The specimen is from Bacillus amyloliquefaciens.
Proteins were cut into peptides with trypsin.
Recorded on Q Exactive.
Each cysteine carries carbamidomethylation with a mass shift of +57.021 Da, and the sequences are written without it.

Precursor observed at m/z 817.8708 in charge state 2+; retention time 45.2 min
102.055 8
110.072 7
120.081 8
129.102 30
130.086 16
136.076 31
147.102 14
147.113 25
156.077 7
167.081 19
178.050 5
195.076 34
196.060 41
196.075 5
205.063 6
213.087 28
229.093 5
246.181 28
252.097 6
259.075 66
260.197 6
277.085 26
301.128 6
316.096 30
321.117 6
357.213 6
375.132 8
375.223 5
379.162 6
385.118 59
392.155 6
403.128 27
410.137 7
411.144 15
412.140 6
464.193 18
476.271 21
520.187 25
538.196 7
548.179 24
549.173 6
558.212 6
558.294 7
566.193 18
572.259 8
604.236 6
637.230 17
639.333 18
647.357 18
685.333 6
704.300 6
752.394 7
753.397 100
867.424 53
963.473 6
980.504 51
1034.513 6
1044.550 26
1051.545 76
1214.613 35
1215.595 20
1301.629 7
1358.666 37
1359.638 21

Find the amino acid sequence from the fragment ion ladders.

The precursor has m/z 817.8708 and charge 2+, which gives a neutral mass of 1633.727 Da.

The y ions, taken from the C-terminus, build up from water plus a proton (19.018):
y1 147.113: +128.095 = K
y2 246.181: +99.068 = V
y3 375.223: +129.042 = E
y4 476.271: +101.048 = T
y5 639.333: +163.062 = Y
y7 867.424: +228.091 = perhaps M + P, or N + N (order unknown)
y8 980.504: +113.080 = L/I
y9 1051.545: +71.041 = A
y10 1214.613: +163.068 = Y
y11 1301.629: +87.016 = S
y12 1358.666: +57.037 = G
How far from the last y ion to MH+? 276.07 = perhaps E + M(+15.99) (order unknown)

Together the steps give [276.07 Da]GSYAL[228.091 Da]YTEVK, with each open stretch written as its mass. Any L could be I.

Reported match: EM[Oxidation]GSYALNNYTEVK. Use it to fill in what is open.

- EM[Oxidation]: calculated 276.078, observed 276.07
- NN: calculated 228.086, observed 228.091
Peptide mass: 1633.729 Da (calculated).

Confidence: almost certain, 99%
Peak assignments:
102.055 → a1
129.102 → y1-H2O
130.086 → y1-NH3
136.076 → imm Y
147.113 → y1
205.063 → internal M[Oxidation]G
213.087 → b2-CH4SO
229.093 → internal NN
246.181 → y2
259.075 → b2-H2O
277.085 → b2
316.096 → b3-H2O
357.213 → y3-H2O
375.223 → y3
379.162 → internal NYT
392.155 → internal NNY
403.128 → b4-H2O
476.271 → y4
566.193 → b5-H2O
637.230 → b6-H2O
639.333 → y5
867.424 → y7
963.473 → y8-NH3
980.504 → y8
1034.513 → y9-NH3
1051.545 → y9
1214.613 → y10
1301.629 → y11
1358.666 → y12